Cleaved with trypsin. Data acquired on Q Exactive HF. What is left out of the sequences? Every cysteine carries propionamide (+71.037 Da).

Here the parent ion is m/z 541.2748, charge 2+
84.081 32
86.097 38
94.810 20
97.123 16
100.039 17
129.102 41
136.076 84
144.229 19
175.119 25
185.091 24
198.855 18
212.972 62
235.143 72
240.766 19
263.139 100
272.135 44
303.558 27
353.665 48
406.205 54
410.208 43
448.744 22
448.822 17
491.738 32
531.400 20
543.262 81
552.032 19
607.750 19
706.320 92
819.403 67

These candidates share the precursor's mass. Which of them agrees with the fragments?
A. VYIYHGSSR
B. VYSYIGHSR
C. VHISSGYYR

(A)
Looking at matched b and y ions, we get 10 for A, 5 for B and 2 for C.

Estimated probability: 99%
Assignments:
mz,ion
86.10,immonium L/I
136.08,immonium Y
175.12,y1
235.14,a2
263.14,b2
272.14,y5^2+
353.67,y6^2+
406.21,y4
410.21,y7^2+
491.74,y8^2+
543.26,y5
706.32,y6
819.40,y7